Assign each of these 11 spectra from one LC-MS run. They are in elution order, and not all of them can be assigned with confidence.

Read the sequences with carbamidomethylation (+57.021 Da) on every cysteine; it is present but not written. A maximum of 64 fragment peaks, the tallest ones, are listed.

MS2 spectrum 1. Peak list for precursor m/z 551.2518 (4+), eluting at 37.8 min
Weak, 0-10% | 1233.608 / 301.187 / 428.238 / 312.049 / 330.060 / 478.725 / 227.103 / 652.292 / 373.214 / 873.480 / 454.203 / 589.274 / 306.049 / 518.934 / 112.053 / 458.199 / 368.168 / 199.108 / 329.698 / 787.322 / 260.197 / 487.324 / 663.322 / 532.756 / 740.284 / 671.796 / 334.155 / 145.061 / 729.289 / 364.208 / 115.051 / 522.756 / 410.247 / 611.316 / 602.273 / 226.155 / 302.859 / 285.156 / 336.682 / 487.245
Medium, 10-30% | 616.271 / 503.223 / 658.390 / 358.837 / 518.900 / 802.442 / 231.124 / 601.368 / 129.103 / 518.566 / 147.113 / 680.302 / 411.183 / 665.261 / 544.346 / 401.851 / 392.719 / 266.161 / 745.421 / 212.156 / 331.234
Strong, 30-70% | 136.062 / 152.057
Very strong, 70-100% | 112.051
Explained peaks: [(147.113, "y1 +K"), (260.197, "y2 +L"), (331.234, "y3 +A"), (487.324, "y5 +GV"), (544.346, "y6 +G"), (601.368, "y7 +G"), (301.187, "y7++"), (658.390, "y8 +G"), (329.698, "y8++"), (745.421, "y9 +S"), (373.214, "y9++"), (802.442, "y10 +G"), (873.480, "y11 +A"), (266.161, "b2 +KH"), (663.322, "b7"), (665.261, "b13++"), (729.289, "b15++ +AG"), (129.103, "y1-H2O"), (364.208, "y9-H2O++"), (392.719, "y10-H2O++"), (428.238, "y11-H2O++"), (503.223, "b11-H3PO4++"), (616.271, "b13-H3PO4++"), (680.302, "b15-H3PO4++"), (285.156, "GGVA internal")]
Rank 1: KHPGGGESDAS[Phospho]PEAGSGGGGVALK [fairly confident] or KHPGGGES[Phospho]DASPEAGSGGGGVALK [doubtful]
The fragments leave the site open.
Bonds covered: 12 of 23

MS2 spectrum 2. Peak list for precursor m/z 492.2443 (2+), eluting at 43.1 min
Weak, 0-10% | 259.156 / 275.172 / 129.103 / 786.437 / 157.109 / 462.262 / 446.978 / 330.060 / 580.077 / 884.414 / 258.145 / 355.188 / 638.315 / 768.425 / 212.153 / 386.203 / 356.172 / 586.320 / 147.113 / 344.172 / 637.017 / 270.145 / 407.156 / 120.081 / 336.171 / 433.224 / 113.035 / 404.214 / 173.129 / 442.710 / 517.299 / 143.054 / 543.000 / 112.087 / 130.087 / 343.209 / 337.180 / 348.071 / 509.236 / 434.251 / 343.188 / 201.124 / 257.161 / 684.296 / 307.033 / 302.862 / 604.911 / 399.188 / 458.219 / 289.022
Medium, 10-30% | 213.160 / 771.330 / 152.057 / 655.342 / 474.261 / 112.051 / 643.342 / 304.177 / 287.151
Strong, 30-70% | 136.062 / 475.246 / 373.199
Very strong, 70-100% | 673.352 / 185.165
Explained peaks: [(147.113, "y1 +K"), (275.172, "y2 +Q"), (404.214, "y3 +E"), (517.299, "y4 +I"), (259.156, "y4++"), (684.296, "y5 +S[Phospho]"), (771.330, "y6 +S"), (884.414, "y7 +I"), (442.710, "y7++"), (213.160, "b2 +VI"), (129.103, "y1-H2O"), (130.087, "y1-NH3"), (257.161, "y2-H2O"), (258.145, "y2-NH3"), (386.203, "y3-H2O"), (586.320, "y5-H3PO4"), (673.352, "y6-H3PO4"), (337.180, "y6-H3PO4++"), (786.437, "y7-H3PO4"), (185.165, "a2"), (173.129, "IS-CO internal"), (201.124, "IS internal")]
Rank 1: VISS[Phospho]IEQK [fairly confident]
Bonds covered: 7 of 7

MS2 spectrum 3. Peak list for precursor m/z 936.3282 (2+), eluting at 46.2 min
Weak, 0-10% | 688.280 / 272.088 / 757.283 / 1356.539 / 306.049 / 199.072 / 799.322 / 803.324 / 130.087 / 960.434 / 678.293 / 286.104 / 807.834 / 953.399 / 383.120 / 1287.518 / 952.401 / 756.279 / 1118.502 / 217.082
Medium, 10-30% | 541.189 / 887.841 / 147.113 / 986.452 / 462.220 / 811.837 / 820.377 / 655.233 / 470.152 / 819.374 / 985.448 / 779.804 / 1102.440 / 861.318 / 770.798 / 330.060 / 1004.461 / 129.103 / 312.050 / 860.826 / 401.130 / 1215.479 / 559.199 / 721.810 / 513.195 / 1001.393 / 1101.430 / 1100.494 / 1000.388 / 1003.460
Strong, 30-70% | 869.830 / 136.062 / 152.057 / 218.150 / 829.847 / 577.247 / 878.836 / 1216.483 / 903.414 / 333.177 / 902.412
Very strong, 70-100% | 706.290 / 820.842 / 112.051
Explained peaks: [(147.113, "y1 +K"), (218.150, "y2 +A"), (333.177, "y3 +D"), (462.220, "y4 +E"), (577.247, "y5 +D"), (706.290, "y6 +E"), (819.374, "y7 +I"), (1000.388, "y8 +T[Phospho]"), (1101.430, "y9 +T"), (1215.479, "y10 +N"), (217.082, "b2 +ES"), (129.103, "y1-H2O"), (130.087, "y1-NH3"), (688.280, "y6-H2O"), (902.412, "y8-H3PO4"), (1003.460, "y9-H3PO4"), (199.072, "b2-H2O"), (286.104, "b3-H2O"), (401.130, "b4-H2O"), (559.199, "b6-H3PO4"), (903.414, "y8-H3PO4 isotope"), (1001.393, "y8 isotope")]
Rank 1: ESSDS[Phospho]ANTT[Phospho]IEDEDAK [tentative] or ESS[Phospho]DSANTT[Phospho]IEDEDAK [tentative]
The fragments leave the site open.

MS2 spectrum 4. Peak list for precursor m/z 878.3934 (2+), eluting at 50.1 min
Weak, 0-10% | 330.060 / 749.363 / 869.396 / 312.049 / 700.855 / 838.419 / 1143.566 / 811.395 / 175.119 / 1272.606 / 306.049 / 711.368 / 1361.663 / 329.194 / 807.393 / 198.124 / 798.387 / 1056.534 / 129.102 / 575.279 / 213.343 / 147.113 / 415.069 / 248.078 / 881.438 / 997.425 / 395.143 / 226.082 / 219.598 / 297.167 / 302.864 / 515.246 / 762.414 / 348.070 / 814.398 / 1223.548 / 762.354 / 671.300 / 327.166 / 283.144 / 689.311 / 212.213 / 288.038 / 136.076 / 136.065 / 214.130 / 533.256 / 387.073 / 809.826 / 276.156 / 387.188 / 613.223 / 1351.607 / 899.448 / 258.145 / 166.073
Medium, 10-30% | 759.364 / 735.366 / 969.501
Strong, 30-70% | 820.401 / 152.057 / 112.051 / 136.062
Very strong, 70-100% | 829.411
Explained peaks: [(175.119, "y1 +R"), (575.279, "y5"), (759.364, "y7 +PS"), (969.501, "y9 +PI"), (1056.534, "y10 +S"), (1143.566, "y11 +S"), (1272.606, "y12 +E"), (700.855, "y13++ +K"), (613.223, "b5"), (997.425, "b9"), (735.366, "y14-H3PO4++"), (515.246, "b5-H3PO4"), (689.311, "b7-H3PO4"), (899.448, "b9-H3PO4"), (829.411, "p-H3PO4++"), (869.396, "p-H2O++"), (258.145, "KE internal")]
Rank 1: TSS[Phospho]KESSPIPSPTSDR [leaning] or T[Phospho]SSKESSPIPSPTSDR [doubtful]
The fragments leave the site open.

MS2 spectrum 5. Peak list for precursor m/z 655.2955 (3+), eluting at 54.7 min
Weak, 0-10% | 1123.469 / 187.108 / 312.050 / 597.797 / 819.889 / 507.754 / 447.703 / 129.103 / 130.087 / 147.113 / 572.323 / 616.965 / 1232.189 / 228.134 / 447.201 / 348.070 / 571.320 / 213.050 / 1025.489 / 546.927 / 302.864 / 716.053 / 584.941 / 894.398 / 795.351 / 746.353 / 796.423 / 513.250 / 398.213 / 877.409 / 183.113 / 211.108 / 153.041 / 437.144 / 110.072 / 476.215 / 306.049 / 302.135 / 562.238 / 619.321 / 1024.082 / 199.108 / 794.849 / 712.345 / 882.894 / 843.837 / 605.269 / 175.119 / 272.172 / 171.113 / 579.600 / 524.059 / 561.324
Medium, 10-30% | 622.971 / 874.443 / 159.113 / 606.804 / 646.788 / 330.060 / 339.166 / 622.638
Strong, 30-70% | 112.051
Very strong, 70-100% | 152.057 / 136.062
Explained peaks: [(147.113, "y1 +K"), (561.324, "y5"), (795.351, "y13++"), (228.134, "b2 +LN"), (129.103, "y1-H2O"), (130.087, "y1-NH3"), (746.353, "y13-H3PO4++"), (819.889, "y14-H3PO4++"), (211.108, "b2-NH3"), (843.837, "b14-H2O++"), (622.638, "p-H3PO4+++"), (110.072, "Imm-H")]
Rank 1: LNFS[Phospho]HGTHEYHAETIK [tentative] or LNFSHGT[Phospho]HEYHAETIK [doubtful]
The fragments leave the site open.

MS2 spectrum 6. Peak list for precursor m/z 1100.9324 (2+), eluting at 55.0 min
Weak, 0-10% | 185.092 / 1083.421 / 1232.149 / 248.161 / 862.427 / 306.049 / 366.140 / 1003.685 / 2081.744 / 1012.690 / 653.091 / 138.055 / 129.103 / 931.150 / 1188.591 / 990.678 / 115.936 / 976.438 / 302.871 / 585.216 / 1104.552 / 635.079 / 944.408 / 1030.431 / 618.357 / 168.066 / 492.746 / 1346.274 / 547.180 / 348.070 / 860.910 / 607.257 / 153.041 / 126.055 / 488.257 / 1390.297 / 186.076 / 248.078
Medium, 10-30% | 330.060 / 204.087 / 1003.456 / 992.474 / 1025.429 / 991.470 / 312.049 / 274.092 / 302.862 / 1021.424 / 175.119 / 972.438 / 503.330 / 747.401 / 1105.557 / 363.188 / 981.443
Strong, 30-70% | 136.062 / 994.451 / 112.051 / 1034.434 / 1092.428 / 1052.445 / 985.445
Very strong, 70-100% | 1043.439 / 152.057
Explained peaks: [(175.119, "y1 +R"), (503.330, "y4 +TKV"), (618.357, "y5 +D"), (747.401, "y6 +E"), (862.427, "y7 +D"), (991.470, "y8 +E"), (1104.552, "y9 +I"), (1092.428, "p-NH3++"), (992.474, "y8 isotope")]
Rank 1: ES[Phospho]SES[Phospho]TNTTIEDEDTKVR [doubtful] or ES[Phospho]SESTNTT[Phospho]IEDEDTKVR [doubtful] or ESS[Phospho]ES[Phospho]TNTTIEDEDTKVR [doubtful] or ESS[Phospho]ESTNTT[Phospho]IEDEDTKVR [doubtful]
The fragments leave the site open.

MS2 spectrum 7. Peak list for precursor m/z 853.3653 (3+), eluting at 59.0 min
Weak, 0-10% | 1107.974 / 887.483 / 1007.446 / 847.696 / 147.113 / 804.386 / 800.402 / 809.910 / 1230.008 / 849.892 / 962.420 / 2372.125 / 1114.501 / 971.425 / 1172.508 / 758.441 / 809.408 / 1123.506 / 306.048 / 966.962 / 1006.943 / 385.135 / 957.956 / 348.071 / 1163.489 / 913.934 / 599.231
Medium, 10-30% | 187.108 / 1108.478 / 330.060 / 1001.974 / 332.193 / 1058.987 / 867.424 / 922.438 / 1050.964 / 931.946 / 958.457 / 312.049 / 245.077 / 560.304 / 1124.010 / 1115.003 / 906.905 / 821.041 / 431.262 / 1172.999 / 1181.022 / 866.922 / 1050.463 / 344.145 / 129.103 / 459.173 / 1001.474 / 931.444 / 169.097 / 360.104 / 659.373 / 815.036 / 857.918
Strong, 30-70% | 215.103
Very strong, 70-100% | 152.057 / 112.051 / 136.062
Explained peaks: [(147.113, "y1 +K"), (332.193, "y3 +GQ"), (431.262, "y4 +V"), (560.304, "y5 +E"), (659.373, "y6 +V"), (758.441, "y7 +V"), (887.483, "y8 +E"), (906.905, "y16++"), (971.425, "y17++ +E"), (1006.943, "y18++ +A"), (1050.463, "y19++ +S"), (1107.974, "y20++ +D"), (1230.008, "y22++ +DE"), (215.103, "b2 +VD"), (344.145, "b3 +E"), (459.173, "b4 +D"), (129.103, "y1-H2O"), (800.402, "y15-H3PO4++"), (857.918, "y16-H3PO4++"), (922.438, "y17-H3PO4++"), (962.420, "y17-H2O++"), (957.956, "y18-H3PO4++"), (1001.474, "y19-H3PO4++"), (1058.987, "y20-H3PO4++"), (1123.506, "y21-H3PO4++"), (1163.489, "y21-H2O++"), (1181.022, "y22-H3PO4++"), (599.231, "b6-H2O"), (187.108, "a2"), (847.696, "p-NH3+++"), (360.104, "DED internal"), (1001.974, "y19-H3PO4++ isotope"), (1007.446, "y18++ isotope"), (1050.964, "y19++ isotope"), (1108.478, "y20++ isotope"), (1124.010, "y21-H3PO4++ isotope")]
Rank 1: VDEDSAEDTQS[Phospho]NDGKEVVEVGQK [leaning] or VDEDSAEDT[Phospho]QSNDGKEVVEVGQK [doubtful]
The fragments leave the site open.

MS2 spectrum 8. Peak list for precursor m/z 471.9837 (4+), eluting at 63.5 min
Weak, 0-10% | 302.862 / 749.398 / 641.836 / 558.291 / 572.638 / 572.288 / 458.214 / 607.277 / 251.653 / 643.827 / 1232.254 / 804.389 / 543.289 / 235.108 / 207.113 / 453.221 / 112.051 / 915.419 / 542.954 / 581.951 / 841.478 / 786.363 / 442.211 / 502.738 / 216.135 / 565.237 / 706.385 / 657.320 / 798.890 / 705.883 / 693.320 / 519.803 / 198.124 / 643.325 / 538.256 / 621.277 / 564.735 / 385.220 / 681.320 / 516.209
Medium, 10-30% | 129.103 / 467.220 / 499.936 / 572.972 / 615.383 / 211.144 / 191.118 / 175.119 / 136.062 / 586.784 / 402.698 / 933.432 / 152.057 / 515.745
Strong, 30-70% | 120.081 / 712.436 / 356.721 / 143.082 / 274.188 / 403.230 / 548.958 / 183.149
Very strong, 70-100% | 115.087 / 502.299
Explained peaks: [(175.119, "y1 +R"), (274.188, "y2 +V"), (403.230, "y3 +E"), (502.299, "y4 +V"), (251.653, "y4++"), (615.383, "y5 +I"), (712.436, "y6 +P"), (356.721, "y6++"), (841.478, "y7 +E"), (143.082, "b2 +AA"), (385.220, "y3-H2O"), (519.803, "y9-H3PO4++"), (641.836, "y11-H3PO4++"), (705.883, "y12-H3PO4++"), (749.398, "y13-H3PO4++"), (538.256, "b10-H3PO4++"), (586.784, "b11-H3PO4++"), (643.325, "b12-H3PO4++"), (115.087, "a2"), (183.149, "PI-CO internal"), (198.124, "SK-H2O internal"), (207.113, "FS-CO internal"), (211.144, "PI internal"), (216.135, "SK internal"), (235.108, "FS internal"), (120.081, "Imm-F"), (643.827, "b12-H3PO4++ isotope"), (706.385, "y12-H3PO4++ isotope")]
Rank 1: AAFSKDES[Phospho]KEPIVEVR [confident]
Bonds covered: 8 of 15

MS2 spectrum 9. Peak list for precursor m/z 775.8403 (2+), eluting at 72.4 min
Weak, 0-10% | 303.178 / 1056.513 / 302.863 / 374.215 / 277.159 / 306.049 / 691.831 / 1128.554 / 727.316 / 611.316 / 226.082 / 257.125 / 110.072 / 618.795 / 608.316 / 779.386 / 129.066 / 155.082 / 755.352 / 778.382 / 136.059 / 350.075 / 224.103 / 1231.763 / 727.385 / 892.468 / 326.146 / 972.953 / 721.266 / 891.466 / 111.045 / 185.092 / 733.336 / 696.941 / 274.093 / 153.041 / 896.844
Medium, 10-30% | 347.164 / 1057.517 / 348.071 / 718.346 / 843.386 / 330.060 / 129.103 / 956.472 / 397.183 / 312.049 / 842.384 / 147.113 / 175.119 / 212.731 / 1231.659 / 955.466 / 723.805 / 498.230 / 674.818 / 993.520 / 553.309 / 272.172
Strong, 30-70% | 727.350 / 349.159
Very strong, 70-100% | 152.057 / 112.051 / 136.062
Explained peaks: [(175.119, "y1 +R"), (303.178, "y3 +GA"), (374.215, "y4 +A"), (608.316, "y6 +AY"), (755.352, "y7 +M[Oxidation]"), (842.384, "y8 +S"), (955.466, "y9 +L"), (1056.513, "y10 +T"), (129.066, "b2 +AG"), (257.125, "b4 +AG"), (778.382, "y8-CH4SO"), (891.466, "y9-CH4SO"), (326.146, "b5-H3PO4"), (397.183, "b6-H3PO4"), (498.230, "b7-H3PO4"), (611.316, "b8-H3PO4"), (779.386, "y8-CH4SO isotope"), (892.468, "y9-CH4SO isotope")]
Rank 1: AGAGS[Phospho]ATLSM[Oxidation]AYAGAR [fairly confident]
Bonds covered: 10 of 15

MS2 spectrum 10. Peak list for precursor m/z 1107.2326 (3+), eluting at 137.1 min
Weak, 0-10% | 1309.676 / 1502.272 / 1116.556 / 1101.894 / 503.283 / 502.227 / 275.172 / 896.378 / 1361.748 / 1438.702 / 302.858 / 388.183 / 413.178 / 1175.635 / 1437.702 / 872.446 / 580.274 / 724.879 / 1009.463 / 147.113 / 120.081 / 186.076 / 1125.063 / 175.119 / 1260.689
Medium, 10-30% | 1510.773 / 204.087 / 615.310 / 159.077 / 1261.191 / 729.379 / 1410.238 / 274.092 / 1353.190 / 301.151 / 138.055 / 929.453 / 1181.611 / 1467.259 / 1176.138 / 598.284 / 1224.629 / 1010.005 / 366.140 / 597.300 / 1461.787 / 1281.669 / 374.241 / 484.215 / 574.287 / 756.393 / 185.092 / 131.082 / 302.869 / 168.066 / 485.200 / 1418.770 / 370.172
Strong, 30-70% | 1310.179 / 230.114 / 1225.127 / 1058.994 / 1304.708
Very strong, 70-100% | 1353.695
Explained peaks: [(147.113, "y1 +K"), (275.172, "y2 +Q"), (374.241, "y3 +V"), (503.283, "y4 +E"), (729.379, "y6 +PE"), (896.378, "y7 +S[Phospho]"), (1009.463, "y8 +L"), (1437.702, "y12"), (1224.629, "y21++"), (1309.676, "y23++ +GL"), (1353.190, "y24++ +S"), (159.077, "b2 +SA"), (230.114, "b3 +A"), (301.151, "b4 +A"), (388.183, "b5 +S"), (502.227, "b6 +N"), (615.310, "b7 +L"), (872.446, "b10 +SGL"), (1175.635, "y21-H3PO4++"), (1260.689, "y23-H3PO4++"), (370.172, "b5-H2O"), (484.215, "b6-H2O"), (485.200, "b6-NH3"), (597.300, "b7-H2O"), (598.284, "b7-NH3"), (131.082, "a2"), (1176.138, "y21-H3PO4++ isotope"), (1438.702, "y12 isotope")]
Rank 1: SAAASNLSGLSLQEAQQILNVSKLS[Phospho]PEEVQK [confident]
Bonds covered: 16 of 30

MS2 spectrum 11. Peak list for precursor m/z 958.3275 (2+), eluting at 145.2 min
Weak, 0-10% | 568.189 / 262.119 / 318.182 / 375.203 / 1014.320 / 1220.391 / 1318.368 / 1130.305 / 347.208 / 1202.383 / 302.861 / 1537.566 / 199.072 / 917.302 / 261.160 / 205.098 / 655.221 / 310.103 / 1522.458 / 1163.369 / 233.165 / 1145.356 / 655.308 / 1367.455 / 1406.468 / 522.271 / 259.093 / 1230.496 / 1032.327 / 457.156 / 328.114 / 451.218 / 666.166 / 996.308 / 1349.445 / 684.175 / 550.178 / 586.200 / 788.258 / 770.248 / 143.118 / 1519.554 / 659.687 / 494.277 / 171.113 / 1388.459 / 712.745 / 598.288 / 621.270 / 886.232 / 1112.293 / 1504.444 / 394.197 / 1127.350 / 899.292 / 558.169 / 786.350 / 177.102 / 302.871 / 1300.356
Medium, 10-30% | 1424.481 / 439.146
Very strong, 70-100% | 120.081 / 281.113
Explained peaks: [(281.113, "y2 +FD"), (394.197, "y3 +L"), (451.218, "y4 +G"), (598.288, "y5 +F"), (655.308, "y6 +G"), (786.350, "y7 +M"), (259.093, "b2 +EE"), (684.175, "b5 +S[Phospho]EE"), (886.232, "b7 +SD"), (1130.305, "b9 +ED"), (1318.368, "b11 +MG"), (1522.458, "b13 +FG"), (328.114, "b3-H3PO4"), (457.156, "b4-H3PO4"), (586.200, "b5-H3PO4"), (666.166, "b5-H2O"), (788.258, "b7-H3PO4"), (917.302, "b8-H3PO4"), (1032.327, "b9-H3PO4"), (1112.293, "b9-H2O"), (1163.369, "b10-H3PO4"), (1220.391, "b11-H3PO4"), (1300.356, "b11-H2O"), (1367.455, "b12-H3PO4"), (1424.481, "b13-H3PO4"), (1504.444, "b13-H2O"), (1537.566, "b14-H3PO4"), (143.118, "GL-CO internal"), (171.113, "GL internal"), (177.102, "GF-CO internal"), (205.098, "GF internal"), (233.165, "LF-CO internal"), (261.160, "LF internal"), (262.119, "GFG internal"), (318.182, "FGL internal"), (375.203, "GFGL internal"), (120.081, "Imm-F")]
Rank 1: EES[Phospho]EESDEDMGFGLFD [confident]
Bonds covered: 9 of 15

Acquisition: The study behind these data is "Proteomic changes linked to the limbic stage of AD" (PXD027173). The sample material stems from Homo sapiens. Recorded for this sample: material: brain tissue, entorhinal cortex; clinical group: Alzheimer's disease (Braak stage III-IV); extract: Fe(III)-IMAC phosphopeptide enrichment. The digest was prepared with trypsin. Instrument: Q Exactive HF (fragmentation by HCD).